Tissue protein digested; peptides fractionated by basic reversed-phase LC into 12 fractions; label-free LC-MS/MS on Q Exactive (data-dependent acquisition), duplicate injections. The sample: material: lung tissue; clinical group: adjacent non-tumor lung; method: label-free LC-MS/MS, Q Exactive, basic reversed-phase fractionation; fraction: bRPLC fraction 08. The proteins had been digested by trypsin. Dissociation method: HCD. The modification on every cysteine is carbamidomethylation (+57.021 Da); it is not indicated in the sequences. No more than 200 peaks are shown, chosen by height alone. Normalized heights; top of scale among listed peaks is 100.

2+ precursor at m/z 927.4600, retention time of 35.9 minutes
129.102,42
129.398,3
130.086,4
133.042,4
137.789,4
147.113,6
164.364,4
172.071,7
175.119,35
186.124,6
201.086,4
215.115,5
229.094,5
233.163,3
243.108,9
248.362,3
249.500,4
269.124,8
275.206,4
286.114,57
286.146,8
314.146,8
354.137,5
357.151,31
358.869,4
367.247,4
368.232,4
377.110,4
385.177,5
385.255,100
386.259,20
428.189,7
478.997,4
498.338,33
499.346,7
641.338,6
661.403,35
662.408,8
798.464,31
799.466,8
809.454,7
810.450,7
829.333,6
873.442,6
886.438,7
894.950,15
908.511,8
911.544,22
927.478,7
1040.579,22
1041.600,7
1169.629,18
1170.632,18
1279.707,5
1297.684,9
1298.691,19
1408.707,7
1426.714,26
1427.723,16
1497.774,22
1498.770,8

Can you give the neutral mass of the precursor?
The expression (m/z − 1.00728) × 2 evaluates to 1852.905 Da.

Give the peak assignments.
m/z 175.119: y1 +R
m/z 385.255: y3 +PI
m/z 498.338: y4 +I
m/z 661.403: y5 +Y
m/z 798.464: y6 +H
m/z 911.544: y7 +L
m/z 1040.579: y8 +E
m/z 1169.629: y9 +E
m/z 1297.684: y10 +Q
m/z 1497.774: y12 +AE
m/z 172.071: b2 +(carb)-AG
m/z 229.094: b3 +G
m/z 286.114: b4 +G
m/z 357.151: b5 +A
m/z 428.189: b6 +A
m/z 367.247: y3-H2O
m/z 368.232: y3-NH3
m/z 1408.707: y11-H2O
m/z 201.086: internal-AE
m/z 243.108: internal-GGGA
m/z 386.259: y3 13C
m/z 499.346: y4 13C
m/z 662.408: y5 13C
m/z 799.466: y6 13C
m/z 1170.632: y9 13C
m/z 1498.770: y12 13C

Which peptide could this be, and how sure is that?
(carb)-AGGGAAEQEELHYIPIR
Probability: 99%

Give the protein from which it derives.
Serine/threonine-protein kinase Nek9 (NEK9, Q8TD19), residues 40 to 56.